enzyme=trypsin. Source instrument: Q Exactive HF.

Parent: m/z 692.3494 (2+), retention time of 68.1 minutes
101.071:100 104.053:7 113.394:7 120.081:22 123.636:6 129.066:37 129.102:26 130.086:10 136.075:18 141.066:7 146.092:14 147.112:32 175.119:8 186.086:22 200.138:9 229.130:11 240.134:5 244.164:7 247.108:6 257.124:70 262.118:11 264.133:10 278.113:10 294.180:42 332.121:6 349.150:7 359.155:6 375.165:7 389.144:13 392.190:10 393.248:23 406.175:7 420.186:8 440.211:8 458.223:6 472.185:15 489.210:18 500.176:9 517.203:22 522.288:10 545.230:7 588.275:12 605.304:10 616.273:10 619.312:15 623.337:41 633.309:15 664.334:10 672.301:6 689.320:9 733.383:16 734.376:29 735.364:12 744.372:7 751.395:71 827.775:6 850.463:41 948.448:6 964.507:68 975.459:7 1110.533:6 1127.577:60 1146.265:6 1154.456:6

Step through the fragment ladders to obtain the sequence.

Neutral precursor mass: 1382.684 Da, from m/z 692.3494 at charge 2+.

The y ladder begins at 19.018 (water plus a proton) and is read from the C-terminus:
y1 147.112: +128.094 = K
y2 294.180: +147.068 = F
y3 393.248: +99.068 = V
y4 522.288: +129.040 = E
y5 623.337: +101.049 = T
y6 751.395: +128.058 = Q
y7 850.463: +99.068 = V
y8 964.507: +114.044 = N
y9 1127.577: +163.070 = Y
MH+ exceeds the last y ion by 256.11, corresponding to a gap consistent with Q + Q

The b-ion series, read from the N-terminus, with a start of 1.007 (one proton):
b 129.066: +128.059 = a gap that fits Q, or A + G (order open)
b 257.124: +128.058 = Q
b 420.186: +163.062 = Y

What the steps support is {128.059}QYNVQTEVFK; they leave the rest open.

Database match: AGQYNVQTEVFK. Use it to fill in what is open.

The gap of 128.059 is AG, calculated 128.059.
Its calculated mass is 1382.683 Da, and the precursor gives 1382.684.

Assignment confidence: high
Peaks accounted for: 147.112 y1; 294.180 y2; 393.248 y3; 522.288 y4; 623.337 y5; 751.395 y6; 850.463 y7; 964.507 y8; 1127.577 y9; 129.066 b2; 257.124 b3; 420.186 b4; 129.102 y1-H2O; 130.086 y1-NH3; 733.383 y6-H2O; 734.376 y6-NH3; 1110.533 y9-NH3; 619.312 y10-H2O++; 517.203 b5-NH3; 616.273 b6-NH3; 101.071 a2; 229.130 a3; 392.190 a4; 186.086 internal-GQ; 278.113 internal-YN; 349.150 internal-GQY; 359.155 internal-QTE; 458.223 internal-VQTE; 120.081 F immonium; 136.075 Y immonium